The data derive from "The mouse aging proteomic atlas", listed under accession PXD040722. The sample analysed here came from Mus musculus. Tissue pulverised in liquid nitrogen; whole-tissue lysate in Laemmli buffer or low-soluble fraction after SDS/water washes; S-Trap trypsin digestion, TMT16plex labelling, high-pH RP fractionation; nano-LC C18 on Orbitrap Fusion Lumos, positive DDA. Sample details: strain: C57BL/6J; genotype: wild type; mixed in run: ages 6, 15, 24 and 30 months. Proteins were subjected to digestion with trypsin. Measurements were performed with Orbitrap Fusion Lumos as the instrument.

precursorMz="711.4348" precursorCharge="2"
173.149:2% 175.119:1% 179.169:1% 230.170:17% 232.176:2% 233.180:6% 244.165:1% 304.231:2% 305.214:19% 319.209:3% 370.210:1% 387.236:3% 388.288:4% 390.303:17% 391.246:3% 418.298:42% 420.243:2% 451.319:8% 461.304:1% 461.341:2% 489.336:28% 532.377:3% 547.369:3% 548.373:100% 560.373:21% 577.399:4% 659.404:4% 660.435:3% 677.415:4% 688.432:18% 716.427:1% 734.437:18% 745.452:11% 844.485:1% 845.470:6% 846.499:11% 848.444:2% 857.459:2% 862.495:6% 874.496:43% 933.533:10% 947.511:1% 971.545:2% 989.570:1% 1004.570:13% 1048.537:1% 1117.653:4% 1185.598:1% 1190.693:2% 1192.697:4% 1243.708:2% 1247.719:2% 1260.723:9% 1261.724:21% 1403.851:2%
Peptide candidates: {"[TMTpro]-LAAQGEPK[TMTpro]": "99%"}
Calculated monoisotopic mass: 1420.8535 Da; Precursor mass error: +1.1 ppm; Bond coverage: 7 of 7; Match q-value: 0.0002; Protein's organism: Mus musculus; Observed mass: 1420.855 Da; Residues whose order the peaks leave open: none
Peaks accounted for: 305.214 [whole tag], 390.303 [a1], 418.298 [b1], 451.319 [y1], 461.341 [a2], 489.336 [b2], 532.377 [a3], 548.373 [y2], 560.373 [b3], 659.404 [y3-H2O], 660.435 [a4], 677.415 [y3], 688.432 [b4], 716.427 [y4-H2O], 734.437 [y4], 745.452 [b5], 844.485 [y5-H2O], 845.470 [y5-NH3], 846.499 [a6], 862.495 [y5], 874.496 [b6], 933.533 [y6], 971.545 [b7], 1004.570 [y7]